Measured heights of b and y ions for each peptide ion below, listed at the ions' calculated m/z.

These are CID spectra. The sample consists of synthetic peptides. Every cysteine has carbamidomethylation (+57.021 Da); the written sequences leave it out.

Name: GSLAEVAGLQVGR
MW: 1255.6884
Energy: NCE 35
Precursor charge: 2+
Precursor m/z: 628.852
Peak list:
175.119; 1 [y1]
232.140; 21 [y2]
258.145; 15 [b3]
315.190; 3 [y6^2]
329.182; 8 [b4]
331.209; 31 [y3]
400.243; 7 [y8^2]
458.225; 14 [b5]
459.267; 63 [y4]
500.283; 17 [y10^2]
557.293; 49 [b6]
572.352; 35 [y5]
600.341; 46 [y12^2]
629.373; 1 [y6]
685.352; 14 [b8]
700.410; 100 [y7]
798.436; 42 [b9]
799.478; 44 [y8]
926.494; 30 [b10]
928.521; 21 [y9]
999.558; 6 [y10]
1025.563; 37 [b11]
1082.584; 18 [b12]
//

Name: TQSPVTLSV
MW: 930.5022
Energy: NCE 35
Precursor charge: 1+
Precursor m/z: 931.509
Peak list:
317.146; 2 [b3]
318.202; 1 [y3]
414.198; 1 [b4]
419.250; 2 [y4]
513.267; 19 [b5]
518.318; 1 [y5]
614.314; 9 [b6]
615.371; 52 [y6]
702.403; 33 [y7]
727.398; 100 [b7]
814.430; 47 [b8]
830.462; 1 [y8]
//

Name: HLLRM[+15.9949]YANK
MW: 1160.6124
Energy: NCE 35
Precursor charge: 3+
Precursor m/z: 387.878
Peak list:
126.079; 1 [b2^2]
131.081; 2 [y2^2]
147.113; 29 [y1]
248.132; 5 [y4^2]
251.150; 41 [b2]
260.671; 13 [b4^2]
261.156; 8 [y2]
321.649; 4 [y5^2]
332.193; 17 [y3]
334.189; 15 [b5^2]
364.234; 25 [b3]
399.700; 24 [y6^2]
415.721; 15 [b6^2]
451.239; 37 [b7^2]
456.242; 100 [y7^2]
495.256; 23 [y4]
508.261; 97 [b8^2]
512.784; 84 [y8^2]
520.335; 4 [b4]
642.292; 3 [y5]
667.371; 1 [b5]
830.434; 2 [b6]
901.471; 1 [b7]
//

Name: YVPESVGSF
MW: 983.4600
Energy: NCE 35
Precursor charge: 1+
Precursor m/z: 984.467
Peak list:
310.140; 1 [y3]
409.208; 1 [y4]
489.234; 1 [b4]
496.240; 3 [y5]
576.266; 2 [b5]
625.283; 1 [y6]
675.335; 11 [b6]
722.336; 100 [y7]
732.356; 4 [b7]
819.388; 8 [b8]
821.404; 1 [y8]
//